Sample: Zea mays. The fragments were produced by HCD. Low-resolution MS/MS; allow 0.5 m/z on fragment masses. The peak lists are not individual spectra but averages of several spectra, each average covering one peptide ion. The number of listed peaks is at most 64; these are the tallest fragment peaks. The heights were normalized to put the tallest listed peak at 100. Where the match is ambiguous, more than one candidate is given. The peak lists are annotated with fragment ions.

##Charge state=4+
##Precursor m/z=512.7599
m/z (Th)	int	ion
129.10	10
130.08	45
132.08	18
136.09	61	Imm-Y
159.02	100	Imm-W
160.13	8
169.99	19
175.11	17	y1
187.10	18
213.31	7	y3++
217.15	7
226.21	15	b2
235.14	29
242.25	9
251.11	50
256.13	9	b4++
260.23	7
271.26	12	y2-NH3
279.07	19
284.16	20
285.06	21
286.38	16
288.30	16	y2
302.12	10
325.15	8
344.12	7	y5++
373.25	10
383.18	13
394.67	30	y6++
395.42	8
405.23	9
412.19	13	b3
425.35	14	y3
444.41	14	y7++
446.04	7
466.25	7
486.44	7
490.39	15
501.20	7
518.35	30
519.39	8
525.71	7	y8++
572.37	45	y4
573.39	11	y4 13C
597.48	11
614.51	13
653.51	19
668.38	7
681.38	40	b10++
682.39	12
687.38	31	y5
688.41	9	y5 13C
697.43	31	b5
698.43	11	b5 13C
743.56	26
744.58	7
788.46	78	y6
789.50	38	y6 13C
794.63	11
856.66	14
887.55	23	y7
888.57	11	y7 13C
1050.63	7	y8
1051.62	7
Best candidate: KPWVWWDYVTDFHIR, high
Share of listed intensity explained: 54%